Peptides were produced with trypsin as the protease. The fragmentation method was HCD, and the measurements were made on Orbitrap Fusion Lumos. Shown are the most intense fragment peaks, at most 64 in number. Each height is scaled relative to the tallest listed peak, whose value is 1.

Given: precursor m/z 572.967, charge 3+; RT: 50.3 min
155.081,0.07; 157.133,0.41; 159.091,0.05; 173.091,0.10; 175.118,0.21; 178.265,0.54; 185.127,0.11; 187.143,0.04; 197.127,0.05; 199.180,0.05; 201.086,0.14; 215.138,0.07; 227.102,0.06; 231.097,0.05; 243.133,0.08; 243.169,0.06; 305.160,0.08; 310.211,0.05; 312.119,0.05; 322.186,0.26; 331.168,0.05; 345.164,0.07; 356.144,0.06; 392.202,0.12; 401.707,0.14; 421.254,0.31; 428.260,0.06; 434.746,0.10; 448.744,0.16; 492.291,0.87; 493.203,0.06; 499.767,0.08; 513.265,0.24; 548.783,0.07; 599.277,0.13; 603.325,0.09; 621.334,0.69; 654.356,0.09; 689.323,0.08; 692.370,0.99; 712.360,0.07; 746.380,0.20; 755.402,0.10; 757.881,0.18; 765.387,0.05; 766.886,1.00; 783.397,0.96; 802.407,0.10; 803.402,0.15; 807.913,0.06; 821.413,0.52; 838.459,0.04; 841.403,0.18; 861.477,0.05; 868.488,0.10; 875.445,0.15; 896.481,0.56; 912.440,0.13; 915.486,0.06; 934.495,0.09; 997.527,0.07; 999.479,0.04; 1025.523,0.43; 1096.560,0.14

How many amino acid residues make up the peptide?
15 residues.

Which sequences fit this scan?
1. ALSRPEELEAEAVFR	0.99

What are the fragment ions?
175.12 y1 +R; 322.19 y2 +F; 421.25 y3 +V; 492.29 y4 +A; 621.33 y5 +E; 692.37 y6 +A; 821.41 y7 +E; 934.50 y8 +L; 766.89 y13++; 185.13 b2 +AL; 428.26 b4 +SR; 654.36 b6 +PE; 783.40 b7 +E; 392.20 b7++; 896.48 b8 +L; 448.74 b8++; 1025.52 b9 +E; 513.27 b9++; 1096.56 b10 +A; 548.78 b10++; 305.16 y2-NH3; 603.33 y5-H2O; 803.40 y7-H2O; 757.88 y13-H2O++; 765.39 b7-H2O; 157.13 a2; 755.40 a7; 868.49 a8; 997.53 a9; 173.09 int(EA-CO); 201.09 int(EA); 215.14 int(EL-CO); 227.10 int(PE); 243.13 int(EL); 356.14 int(PEE)

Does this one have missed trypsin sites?
Missed cleavages: none.

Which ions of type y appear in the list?
y1, y2, y3, y4, y5, y6, y7, y8 and y13.

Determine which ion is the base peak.
The signal at m/z 766.886 corresponds to y13++, namely the last 13 residues (SRPEELEAEAVFR), charge 2+.

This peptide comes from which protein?
Dihydropyrimidinase-related protein 1 (CRMP1, A0A2I3MUP5, Papio anubis), residues 338 to 352.